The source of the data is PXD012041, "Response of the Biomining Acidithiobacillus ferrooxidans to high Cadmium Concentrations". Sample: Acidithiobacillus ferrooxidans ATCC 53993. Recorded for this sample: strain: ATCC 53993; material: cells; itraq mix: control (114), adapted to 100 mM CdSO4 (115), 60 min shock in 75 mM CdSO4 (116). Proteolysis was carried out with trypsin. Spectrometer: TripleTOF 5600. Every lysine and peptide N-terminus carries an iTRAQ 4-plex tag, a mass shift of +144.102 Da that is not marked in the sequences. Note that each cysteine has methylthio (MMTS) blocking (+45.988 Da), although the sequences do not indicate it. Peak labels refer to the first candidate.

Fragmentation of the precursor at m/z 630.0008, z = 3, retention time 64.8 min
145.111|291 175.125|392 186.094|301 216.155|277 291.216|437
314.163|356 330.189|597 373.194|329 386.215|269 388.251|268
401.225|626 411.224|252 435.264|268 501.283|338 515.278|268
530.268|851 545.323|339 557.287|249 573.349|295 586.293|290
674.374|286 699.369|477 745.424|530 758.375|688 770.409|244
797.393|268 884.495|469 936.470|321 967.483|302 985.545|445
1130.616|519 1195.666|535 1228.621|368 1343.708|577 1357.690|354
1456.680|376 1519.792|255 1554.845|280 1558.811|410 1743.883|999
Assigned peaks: {"330.189": "b2", "386.215": "int(QTR)", "401.225": "b3", "530.268": "b4", "674.374": "y6", "745.424": "y7", "758.375": "b6", "884.495": "y8-NH3", "985.545": "y9-NH3", "1130.616": "y10", "1228.621": "y11-NH3", "1558.811": "y14"}
Sequence: GQAELDQTRAELVSAR
Conf.: 90%
Monoisotopic mass: 1886.9932 Da | Explained intensity: 38% | Source protein: TolC family protein (DN052_08395, A0A2W1KPT1) | Location: 422-437 | Organism: Acidithiobacillus ferrooxidans | Residues the ladder does not order: G1-Q2, L5-D6, Q7-R9, E11-R16